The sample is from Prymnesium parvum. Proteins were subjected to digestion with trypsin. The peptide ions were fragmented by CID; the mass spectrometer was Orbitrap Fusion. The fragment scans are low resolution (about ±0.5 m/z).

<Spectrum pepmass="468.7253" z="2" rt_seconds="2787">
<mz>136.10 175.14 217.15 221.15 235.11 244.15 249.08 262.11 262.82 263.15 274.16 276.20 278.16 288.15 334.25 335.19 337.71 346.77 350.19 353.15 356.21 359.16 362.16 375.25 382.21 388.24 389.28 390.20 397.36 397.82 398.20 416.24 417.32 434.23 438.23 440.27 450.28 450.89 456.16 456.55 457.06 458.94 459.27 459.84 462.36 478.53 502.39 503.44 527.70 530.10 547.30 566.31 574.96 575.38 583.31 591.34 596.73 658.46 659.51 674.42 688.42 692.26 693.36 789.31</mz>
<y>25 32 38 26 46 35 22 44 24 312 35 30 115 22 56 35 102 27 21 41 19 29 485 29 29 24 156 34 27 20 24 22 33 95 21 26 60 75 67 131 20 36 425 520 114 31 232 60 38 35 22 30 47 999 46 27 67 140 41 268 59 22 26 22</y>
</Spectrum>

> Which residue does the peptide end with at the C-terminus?
Lysine (K).

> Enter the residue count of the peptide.
The peptide has 8 residues.

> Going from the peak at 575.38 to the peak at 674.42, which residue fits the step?
With a residue mass of 99.07, valine (V) matches the gap of 99.04.

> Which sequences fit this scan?
FDVPSM[Oxidation]PK (high, 95%)

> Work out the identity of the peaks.
235.11 a2+
244.15 y2+
263.15 b2+
334.25 a3+
337.71 y6++
362.16 b3+
459.27 b4+
459.84 p-H2O++
575.38 y5+
674.42 y6+
693.36 b6+